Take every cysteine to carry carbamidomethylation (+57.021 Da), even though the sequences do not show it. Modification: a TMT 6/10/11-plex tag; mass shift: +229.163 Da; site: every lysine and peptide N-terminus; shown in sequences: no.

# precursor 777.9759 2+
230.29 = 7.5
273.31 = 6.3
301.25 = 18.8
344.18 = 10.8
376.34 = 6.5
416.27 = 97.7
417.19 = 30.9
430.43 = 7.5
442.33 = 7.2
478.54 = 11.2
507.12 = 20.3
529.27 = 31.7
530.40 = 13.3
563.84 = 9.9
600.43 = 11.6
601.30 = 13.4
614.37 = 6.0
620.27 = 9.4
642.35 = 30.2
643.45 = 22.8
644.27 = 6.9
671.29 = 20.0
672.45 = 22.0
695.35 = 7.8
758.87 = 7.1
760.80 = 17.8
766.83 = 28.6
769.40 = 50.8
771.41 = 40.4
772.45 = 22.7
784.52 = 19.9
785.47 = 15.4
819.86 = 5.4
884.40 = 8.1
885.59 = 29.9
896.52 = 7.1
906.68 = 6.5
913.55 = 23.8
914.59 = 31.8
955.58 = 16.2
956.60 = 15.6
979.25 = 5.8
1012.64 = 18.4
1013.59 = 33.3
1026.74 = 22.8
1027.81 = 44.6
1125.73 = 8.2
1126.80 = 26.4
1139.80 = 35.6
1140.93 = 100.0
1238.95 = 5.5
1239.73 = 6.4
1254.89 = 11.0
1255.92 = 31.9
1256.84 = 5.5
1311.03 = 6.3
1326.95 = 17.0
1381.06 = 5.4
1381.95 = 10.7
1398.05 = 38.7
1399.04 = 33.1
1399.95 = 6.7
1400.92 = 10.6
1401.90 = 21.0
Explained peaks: a1+ at 273.31, b1+ at 301.25, b2+ at 416.27, b2+ 13C at 417.19, y4+ at 430.43, b3+ at 529.27, b3+ 13C at 530.40, y6+ at 600.43, a4+ at 614.37, b4+ at 642.35, y7+ at 671.29, b5+ at 771.41, b5+ 13C at 772.45, y8+ at 784.52, b6+ at 884.40, y9-NH3+ at 896.52, y9+ at 913.55, b7+ at 955.58, b8+ at 1012.64, y10+ at 1026.74, b9+ at 1125.73, y11+ at 1139.80, y12+ at 1254.89
Candidate: ADLLELAGLLAAR
ID confidence: 0.99
Runners-up: none found
Modifications: only the fixed ones | Calculated monoisotopic mass: 1553.9344 Da | Mass error: +1.8 ppm | Intensity explained: 40% | Bonds covered: 9 of 12 | Protein match: Neuroblastoma-amplified sequence (PAPYR_3688, A0ABQ8UM75) | Location: 1112-1124 | Taxon: Paratrimastix pyriformis

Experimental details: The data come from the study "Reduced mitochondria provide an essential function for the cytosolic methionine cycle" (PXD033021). Organism(s): Paratrimastix pyriformis. Conditions of this sample: material: cells; tmt channels: differential centrifugation subcellular fractions (LOPIT). Proteins were cut into peptides with trypsin. For these measurements the instrument was Orbitrap Fusion and fragmentation was done by CID. Fragments were measured at unit resolution, so match them within 0.5 m/z.